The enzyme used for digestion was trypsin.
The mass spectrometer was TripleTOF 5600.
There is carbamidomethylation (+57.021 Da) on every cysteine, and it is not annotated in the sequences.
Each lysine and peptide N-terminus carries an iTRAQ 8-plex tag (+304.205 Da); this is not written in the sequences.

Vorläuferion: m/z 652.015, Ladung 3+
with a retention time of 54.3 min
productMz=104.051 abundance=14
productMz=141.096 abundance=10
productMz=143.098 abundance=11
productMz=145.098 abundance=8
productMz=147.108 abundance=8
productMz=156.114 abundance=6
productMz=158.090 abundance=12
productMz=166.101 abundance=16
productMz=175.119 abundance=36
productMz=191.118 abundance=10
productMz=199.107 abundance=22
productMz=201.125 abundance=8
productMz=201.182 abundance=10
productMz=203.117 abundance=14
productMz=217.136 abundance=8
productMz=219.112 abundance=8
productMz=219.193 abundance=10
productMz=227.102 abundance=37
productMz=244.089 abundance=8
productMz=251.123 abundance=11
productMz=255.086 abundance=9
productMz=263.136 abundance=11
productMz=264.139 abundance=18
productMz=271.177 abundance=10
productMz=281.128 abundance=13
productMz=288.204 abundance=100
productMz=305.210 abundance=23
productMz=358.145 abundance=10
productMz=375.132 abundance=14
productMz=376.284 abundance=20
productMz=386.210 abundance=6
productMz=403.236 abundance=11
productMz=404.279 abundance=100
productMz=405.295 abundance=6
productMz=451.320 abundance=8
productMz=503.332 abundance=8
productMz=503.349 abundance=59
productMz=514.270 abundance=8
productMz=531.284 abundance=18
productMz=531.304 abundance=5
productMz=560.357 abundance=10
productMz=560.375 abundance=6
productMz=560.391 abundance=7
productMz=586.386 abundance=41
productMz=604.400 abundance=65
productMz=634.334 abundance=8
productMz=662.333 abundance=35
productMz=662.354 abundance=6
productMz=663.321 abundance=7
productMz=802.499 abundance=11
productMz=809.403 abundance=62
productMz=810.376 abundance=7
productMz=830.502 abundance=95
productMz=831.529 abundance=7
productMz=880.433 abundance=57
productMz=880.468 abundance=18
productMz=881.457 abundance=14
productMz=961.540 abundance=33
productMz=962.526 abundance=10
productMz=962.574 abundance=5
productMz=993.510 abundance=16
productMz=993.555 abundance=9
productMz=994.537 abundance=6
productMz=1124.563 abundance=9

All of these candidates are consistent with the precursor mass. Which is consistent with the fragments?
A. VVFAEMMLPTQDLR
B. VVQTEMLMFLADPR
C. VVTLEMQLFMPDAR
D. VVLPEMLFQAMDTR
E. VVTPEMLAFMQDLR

Answer: E (VVTPEMLAFMQDLR).

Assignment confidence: 0.99
Peak annotations: imm(M) 104.051; y1-NH3 158.090; y1 175.119; int. AF-CO 191.118; int. TP 199.107; int. VT 201.125; int. AF 219.112; int. PE 227.102; y2-NH3 271.177; y2 288.204; int. PEM 358.145; int. MQD 375.132; a1 376.284; y3-NH3 386.210; y3 403.236; b1 404.279; b2 503.349; y4-NH3 514.270; y4 531.284; b3-H2O 586.386; b3 604.400; y5 662.333; a5 802.499; y6 809.403; b5 830.502; y7 880.433; b6 961.540; y8 993.510; y9 1124.563